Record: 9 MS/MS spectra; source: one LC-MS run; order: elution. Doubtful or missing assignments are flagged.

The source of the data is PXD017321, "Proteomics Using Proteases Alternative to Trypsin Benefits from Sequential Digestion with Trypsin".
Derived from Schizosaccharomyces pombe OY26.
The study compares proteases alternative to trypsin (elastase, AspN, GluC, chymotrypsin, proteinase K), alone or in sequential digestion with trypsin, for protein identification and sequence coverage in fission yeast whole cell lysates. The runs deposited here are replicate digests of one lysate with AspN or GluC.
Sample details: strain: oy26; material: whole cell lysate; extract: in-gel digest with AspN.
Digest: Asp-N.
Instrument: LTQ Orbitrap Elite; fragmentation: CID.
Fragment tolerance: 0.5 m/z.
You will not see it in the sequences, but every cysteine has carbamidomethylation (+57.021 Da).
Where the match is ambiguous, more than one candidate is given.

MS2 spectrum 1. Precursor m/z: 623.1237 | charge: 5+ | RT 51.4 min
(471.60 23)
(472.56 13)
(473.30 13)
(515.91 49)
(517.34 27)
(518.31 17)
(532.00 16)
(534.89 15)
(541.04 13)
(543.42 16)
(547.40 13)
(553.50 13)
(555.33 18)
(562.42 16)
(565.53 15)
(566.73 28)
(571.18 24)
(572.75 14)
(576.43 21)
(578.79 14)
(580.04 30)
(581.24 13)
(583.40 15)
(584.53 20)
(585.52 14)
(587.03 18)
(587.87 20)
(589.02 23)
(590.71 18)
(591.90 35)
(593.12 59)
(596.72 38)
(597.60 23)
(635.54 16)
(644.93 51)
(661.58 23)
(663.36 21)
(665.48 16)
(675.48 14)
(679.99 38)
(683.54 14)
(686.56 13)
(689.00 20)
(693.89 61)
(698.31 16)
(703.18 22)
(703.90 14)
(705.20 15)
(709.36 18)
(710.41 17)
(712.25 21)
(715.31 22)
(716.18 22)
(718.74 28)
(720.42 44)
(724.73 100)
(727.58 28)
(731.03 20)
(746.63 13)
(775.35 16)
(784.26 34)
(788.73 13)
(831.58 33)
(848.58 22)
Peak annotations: 831.58 (y7), 784.26 (y13^2), 848.58 (y14^2 +E), 515.91 (b13^3)
Sequence: DTSFKKLNESHQELENNHQTITKQLK with an M+1 precursor
Certainty: likely, 70%

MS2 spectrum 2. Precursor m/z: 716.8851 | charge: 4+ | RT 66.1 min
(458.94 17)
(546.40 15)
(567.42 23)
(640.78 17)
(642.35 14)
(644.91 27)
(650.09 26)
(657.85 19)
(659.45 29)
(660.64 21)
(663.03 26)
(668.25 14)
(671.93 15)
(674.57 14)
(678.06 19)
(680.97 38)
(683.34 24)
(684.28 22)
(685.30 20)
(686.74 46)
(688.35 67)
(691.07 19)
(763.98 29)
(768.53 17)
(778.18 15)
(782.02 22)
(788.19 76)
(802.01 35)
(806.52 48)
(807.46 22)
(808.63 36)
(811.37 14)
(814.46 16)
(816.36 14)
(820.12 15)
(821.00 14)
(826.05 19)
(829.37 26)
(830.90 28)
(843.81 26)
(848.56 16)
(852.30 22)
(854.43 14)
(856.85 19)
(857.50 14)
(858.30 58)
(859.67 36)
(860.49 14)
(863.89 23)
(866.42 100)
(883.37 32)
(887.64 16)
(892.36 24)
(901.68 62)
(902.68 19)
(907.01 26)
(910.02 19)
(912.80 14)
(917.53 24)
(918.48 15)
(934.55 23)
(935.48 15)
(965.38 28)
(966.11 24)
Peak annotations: 546.40 (y5), 659.45 (y6 +L), 806.52 (y7 +F), 934.55 (y8 +Q), 788.19 (y21^3), 859.67 (y23^3 +SK), 901.68 (b17^2), 686.74 (b19^3 +KQ), 883.37 (y24^3 or b9-H2O), 807.46 (y7 13C), 935.48 (y8 13C)
Sequence: DTASKFGHGRFQTPAEAKQFLGTLKK with an M+1 precursor
Certainty: toss-up, 55%
Other candidates: DTASKFGHGRFQ[Deamidated]TPAEAKQFLGTLKK (long shot, 20%)

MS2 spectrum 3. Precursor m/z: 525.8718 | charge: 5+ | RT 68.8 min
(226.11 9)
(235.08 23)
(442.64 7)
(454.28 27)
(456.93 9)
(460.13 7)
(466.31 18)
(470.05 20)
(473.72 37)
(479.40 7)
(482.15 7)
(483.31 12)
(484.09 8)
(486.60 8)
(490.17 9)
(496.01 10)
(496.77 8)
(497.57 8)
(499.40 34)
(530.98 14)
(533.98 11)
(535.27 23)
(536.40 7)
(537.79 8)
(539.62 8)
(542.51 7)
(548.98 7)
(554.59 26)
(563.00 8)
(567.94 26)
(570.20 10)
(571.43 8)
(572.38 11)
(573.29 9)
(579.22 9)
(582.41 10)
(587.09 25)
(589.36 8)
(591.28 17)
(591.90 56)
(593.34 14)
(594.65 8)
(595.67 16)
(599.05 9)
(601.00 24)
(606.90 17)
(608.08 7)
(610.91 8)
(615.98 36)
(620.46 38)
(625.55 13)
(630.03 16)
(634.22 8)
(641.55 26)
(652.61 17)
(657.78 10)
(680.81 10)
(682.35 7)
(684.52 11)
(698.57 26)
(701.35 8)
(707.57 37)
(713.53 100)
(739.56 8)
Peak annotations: 479.40 (y4), 593.34 (y5 +N), 713.53 (y19^3), 630.03 (b11^2), 698.57 (b12^2 +H), 235.08 (a2), 533.98 (y10^2 or y14^3)
Sequence: DFPKPGDRITMHYTGTLTNGKKF with an M+1 precursor
Certainty: near certain, 98%
PTMs: none
Chemical formula: C118H182N32O34S
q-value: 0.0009
Order not shown by the fragments: D1-K4, P5-M11, Y13-T18, G20-F23

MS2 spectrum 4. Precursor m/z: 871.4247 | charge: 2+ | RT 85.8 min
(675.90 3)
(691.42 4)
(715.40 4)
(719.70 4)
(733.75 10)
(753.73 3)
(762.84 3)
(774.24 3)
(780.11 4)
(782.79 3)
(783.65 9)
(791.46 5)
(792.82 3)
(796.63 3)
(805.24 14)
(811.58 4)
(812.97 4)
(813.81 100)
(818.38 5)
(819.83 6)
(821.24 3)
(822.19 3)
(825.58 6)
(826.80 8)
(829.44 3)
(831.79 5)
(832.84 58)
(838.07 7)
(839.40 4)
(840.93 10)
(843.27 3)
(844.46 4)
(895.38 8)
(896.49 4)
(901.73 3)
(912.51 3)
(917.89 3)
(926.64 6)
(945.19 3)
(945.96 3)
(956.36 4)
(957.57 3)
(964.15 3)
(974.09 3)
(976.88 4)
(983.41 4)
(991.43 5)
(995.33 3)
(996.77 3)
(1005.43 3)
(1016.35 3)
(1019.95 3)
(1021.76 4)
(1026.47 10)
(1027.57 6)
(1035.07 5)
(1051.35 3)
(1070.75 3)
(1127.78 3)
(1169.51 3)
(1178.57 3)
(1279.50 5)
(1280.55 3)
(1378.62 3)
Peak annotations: 691.42 (y7), 895.38 (y9 +GF), 1026.47 (y10 +M), 813.81 (y15^2), 715.40 (b6), 1178.57 (b11), 733.75 (b13^2 +MR), 1378.62 (y13-NH3), 829.44 (b7-NH3), 818.38 (a7), 896.49 (y9 13C), 1027.57 (y10 13C)
Sequence: DMVVNRMGFGAMRVTG with an M+1 precursor
Certainty: near certain, 99%
PTMs: none
Chemical formula: C72H121N23O21S3
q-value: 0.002
Order not shown by the fragments: M2-R6, G8-F9, G10-A11, M12-R13, V14-G16

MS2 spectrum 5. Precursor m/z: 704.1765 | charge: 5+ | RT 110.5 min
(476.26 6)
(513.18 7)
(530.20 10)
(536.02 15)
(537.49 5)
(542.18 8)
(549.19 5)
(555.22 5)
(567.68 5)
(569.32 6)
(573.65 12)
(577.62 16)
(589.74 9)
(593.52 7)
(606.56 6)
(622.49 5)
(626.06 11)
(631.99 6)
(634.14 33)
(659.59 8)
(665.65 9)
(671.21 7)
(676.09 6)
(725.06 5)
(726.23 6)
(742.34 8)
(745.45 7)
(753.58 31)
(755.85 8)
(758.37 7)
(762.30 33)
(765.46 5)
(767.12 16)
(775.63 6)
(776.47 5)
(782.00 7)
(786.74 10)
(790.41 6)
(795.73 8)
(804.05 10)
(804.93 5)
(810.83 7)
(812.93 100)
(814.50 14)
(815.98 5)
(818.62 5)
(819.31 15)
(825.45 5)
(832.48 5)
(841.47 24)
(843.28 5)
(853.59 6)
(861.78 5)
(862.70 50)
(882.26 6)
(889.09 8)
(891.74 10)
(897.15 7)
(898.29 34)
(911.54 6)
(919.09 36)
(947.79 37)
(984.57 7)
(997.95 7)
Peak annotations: 765.46 (y6), 812.93 (y13^2), 862.70 (y14^2 +V), 919.09 (y15^2 +L), 665.65 (b17^3)
Sequence: DEETFKKLTKNNTMLVTQQLELFARYLN[Deamidated]K
Certainty: long shot, 35%
Other candidates: DEETFKKLTKNNTMLVTQQ[Deamidated]LELFARYLNK (long shot, 20%); DEETFKKLTKNNTMLVTQ[Deamidated]QLELFARYLNK (long shot, 20%)

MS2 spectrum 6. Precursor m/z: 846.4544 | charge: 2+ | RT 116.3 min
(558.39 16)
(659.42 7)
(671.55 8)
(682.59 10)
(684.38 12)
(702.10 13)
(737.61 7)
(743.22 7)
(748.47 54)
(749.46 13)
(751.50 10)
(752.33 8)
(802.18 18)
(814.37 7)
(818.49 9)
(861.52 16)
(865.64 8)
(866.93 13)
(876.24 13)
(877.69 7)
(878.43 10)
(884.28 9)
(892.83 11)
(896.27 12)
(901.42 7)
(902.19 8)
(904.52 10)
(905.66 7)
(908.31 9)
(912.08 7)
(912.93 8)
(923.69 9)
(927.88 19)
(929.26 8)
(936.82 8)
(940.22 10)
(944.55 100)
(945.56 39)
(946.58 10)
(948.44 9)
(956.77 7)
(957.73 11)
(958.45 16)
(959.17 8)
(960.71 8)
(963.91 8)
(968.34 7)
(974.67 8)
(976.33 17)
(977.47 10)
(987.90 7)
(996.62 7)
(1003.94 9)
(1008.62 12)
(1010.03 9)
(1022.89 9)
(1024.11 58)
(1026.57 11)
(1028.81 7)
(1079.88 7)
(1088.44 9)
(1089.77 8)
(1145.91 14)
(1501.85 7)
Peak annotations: 748.47 (y7), 861.52 (y8 +L), 1008.62 (y9 +F), 684.38 (b6), 944.55 (b8 +FL), 702.10 (b12^2), 1501.85 (b13 +V), 751.50 (b13^2), 802.18 (b14^2 +T), 1089.77 (y10-H2O), 814.37 (b7-NH3), 749.46 (y7 13C), 945.56 (b8 13C)
Sequence: KNNVEVFLPVDFVTA
Certainty: very likely, 90%
PTMs: none
Chemical formula: C79H122N18O23
Precursor mass error: +0.7 ppm
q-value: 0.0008
Order not shown by the fragments: K1-V6, P9-F12

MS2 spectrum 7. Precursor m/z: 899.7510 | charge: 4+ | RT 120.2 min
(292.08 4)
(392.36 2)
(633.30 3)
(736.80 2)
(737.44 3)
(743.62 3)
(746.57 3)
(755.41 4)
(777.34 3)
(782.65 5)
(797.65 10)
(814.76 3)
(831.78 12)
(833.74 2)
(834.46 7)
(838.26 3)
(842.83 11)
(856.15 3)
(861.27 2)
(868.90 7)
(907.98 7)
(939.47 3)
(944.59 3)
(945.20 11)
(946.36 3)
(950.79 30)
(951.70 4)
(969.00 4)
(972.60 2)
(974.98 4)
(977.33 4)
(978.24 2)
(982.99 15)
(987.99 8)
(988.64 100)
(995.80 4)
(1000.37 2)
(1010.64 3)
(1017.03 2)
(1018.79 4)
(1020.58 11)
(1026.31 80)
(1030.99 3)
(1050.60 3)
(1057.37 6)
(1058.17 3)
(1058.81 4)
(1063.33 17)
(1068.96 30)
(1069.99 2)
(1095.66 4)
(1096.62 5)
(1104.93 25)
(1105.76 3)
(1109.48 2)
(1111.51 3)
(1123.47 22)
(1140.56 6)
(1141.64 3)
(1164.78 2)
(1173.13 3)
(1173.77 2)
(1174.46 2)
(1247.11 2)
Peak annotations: 1140.56 (y10), 1104.93 (y19^2), 831.78 (y21^3 +FH), 950.79 (y24^3 +EVE), 988.64 (y25^3 +L), 1026.31 (y26^3 +I), 1068.96 (y27^3 +Q), 392.36 (b3 +DLY), 633.30 (b5 +QI), 842.83 (b14^2), 1141.64 (y10 13C)
Sequence: DLYQILEVEFHPLSICKKLQPIIKRLAESN with an M+1 precursor
Certainty: very likely, 90%
PTMs: only the fixed ones
Chemical formula: C164H268N42O46S
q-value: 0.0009
Order not shown by the fragments: D1-Y3, E7-E9, F10-H11, P12-S14, I15-Q20, P21-N30

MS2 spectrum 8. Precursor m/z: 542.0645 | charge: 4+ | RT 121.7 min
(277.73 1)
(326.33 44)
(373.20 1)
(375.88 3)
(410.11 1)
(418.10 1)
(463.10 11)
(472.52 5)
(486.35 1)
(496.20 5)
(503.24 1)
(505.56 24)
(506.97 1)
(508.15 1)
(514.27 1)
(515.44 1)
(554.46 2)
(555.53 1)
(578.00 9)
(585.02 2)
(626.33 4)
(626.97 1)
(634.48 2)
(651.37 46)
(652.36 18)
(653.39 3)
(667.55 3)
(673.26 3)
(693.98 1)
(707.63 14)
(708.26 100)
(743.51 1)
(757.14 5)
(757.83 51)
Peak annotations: 651.37 (y5), 326.33 (y5^2), 375.88 (y6^2 +V), 578.00 (b11^2), 708.26 (b13^2 +PY), 472.52 (b13^3), 757.83 (b14^2 +V), 505.56 (b14^3), 634.48 (y5-NH3), 652.36 (y5 13C)
Sequence: DMKIRLLGLGGPYVPFKLF with an M+1 precursor
Certainty: very likely, 90%
PTMs: none
Chemical formula: C105H166N24O23S
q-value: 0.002
Order not shown by the fragments: D1-G11, P12-Y13, P15-F19

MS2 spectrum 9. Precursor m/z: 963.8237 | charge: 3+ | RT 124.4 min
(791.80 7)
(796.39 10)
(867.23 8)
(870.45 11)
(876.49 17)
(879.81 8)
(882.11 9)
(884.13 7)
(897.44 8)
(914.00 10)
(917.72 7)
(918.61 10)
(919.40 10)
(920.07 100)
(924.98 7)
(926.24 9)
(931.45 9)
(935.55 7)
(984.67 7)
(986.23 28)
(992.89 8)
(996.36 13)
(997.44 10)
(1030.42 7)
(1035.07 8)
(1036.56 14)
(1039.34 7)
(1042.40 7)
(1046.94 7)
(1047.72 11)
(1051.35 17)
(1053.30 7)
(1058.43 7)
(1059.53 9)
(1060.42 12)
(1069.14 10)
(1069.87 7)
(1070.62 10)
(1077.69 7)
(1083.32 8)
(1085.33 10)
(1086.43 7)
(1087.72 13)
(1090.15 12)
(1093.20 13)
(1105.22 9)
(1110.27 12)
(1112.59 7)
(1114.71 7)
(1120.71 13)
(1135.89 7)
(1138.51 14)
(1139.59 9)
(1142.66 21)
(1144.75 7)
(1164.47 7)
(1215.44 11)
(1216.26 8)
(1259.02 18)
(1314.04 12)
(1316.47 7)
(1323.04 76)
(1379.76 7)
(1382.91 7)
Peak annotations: 918.61 (y8), 1051.35 (b9), 1138.51 (b10 +S), 986.23 (b17^2), 1036.56 (b18^2 +T), 1215.44 (b21^2 +DNK), 1323.04 (b23^2 +SQ), 1139.59 (b10 13C)
Sequence: DVELICHIASPFFVENVTDNKSQLL with an M+1 precursor
Certainty: toss-up, 55%
Other candidates: DVELICHIASPFFVENVTDN[Deamidated]KSQLL (long shot, 25%); DVELICHIASPFFVEN[Deamidated]VTDNKSQLL (long shot, 10%)